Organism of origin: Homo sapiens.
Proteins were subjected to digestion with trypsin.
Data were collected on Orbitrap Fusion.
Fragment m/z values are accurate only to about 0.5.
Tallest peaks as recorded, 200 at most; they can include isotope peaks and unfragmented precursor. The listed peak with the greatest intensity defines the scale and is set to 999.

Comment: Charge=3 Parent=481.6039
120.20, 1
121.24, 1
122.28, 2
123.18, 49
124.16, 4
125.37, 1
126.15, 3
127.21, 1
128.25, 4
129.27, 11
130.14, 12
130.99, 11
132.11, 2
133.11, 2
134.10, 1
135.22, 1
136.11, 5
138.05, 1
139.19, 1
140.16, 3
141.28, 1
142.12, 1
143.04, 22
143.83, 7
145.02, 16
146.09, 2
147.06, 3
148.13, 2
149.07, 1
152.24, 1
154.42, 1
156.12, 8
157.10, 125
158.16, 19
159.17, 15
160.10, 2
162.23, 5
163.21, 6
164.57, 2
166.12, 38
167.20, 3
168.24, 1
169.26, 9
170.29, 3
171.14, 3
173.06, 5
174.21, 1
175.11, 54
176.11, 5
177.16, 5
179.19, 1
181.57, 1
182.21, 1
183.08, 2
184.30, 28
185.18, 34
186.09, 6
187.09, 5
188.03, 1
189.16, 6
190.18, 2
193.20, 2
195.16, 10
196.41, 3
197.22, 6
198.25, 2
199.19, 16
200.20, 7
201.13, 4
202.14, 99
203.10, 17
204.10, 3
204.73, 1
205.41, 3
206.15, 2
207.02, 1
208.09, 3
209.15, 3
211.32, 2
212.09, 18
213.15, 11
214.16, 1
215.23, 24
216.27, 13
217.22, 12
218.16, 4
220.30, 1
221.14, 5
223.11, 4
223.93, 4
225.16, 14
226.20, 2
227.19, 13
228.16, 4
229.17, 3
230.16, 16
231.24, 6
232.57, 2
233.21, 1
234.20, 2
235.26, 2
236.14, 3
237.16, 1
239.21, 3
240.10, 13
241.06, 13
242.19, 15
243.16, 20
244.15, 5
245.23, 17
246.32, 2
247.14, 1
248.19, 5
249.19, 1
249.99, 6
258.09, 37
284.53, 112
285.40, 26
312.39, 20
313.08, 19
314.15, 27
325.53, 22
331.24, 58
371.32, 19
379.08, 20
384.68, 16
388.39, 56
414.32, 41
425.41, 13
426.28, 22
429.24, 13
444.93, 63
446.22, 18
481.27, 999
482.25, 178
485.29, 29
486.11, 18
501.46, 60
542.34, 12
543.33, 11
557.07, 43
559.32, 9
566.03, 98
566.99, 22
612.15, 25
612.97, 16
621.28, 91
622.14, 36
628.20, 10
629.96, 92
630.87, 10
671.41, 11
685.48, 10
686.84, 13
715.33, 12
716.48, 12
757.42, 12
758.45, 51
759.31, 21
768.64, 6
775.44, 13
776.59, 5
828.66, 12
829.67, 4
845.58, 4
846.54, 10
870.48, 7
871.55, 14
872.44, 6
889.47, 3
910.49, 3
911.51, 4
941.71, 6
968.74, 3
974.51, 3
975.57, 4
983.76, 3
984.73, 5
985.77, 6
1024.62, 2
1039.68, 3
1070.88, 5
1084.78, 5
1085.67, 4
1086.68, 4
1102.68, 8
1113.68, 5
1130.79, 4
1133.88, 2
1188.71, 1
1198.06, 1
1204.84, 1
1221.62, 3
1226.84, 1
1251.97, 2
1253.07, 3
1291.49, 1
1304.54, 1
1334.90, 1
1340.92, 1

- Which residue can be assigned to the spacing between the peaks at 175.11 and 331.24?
  The observed gap, 156.13, agrees with the residue mass of arginine (R), 156.10.

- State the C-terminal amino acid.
  Arginine, symbol R.

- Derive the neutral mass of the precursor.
  M = (m/z − 1.00728) × 3 = 1441.790 Da.

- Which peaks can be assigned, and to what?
  a2 or y1-H2O (157.10), y2^2 (166.12), y1 (175.11), b2 (185.18), y2-NH3 (314.15), y2 (331.24), y6^2 (388.39), y3-NH3 (429.24), y7^2 (444.93), y3 (446.22), y8^2 (501.46), y4-NH3 (542.34), b10^2 (557.07), y4 (559.32), y9^2 (566.03), y10-H2O^2 or y10-NH3^2 (621.28), y10^2 (629.96), y5-NH3 (671.41), y11^2 (686.84), y6 (775.44), y6+i (776.59)

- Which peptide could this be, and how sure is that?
  ALQELISELDRR - secure, 99%

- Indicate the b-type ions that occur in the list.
  b2 and b10.

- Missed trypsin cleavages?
  Missed after R11; count 1.

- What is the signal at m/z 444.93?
  The signal at m/z 444.93 corresponds to y7^2, namely the last 7 residues (ISELDRR), charge 2+.

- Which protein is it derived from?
  E3 ubiquitin-protein ligase TRIM21 (TRIM21, P19474), residues 224 to 235.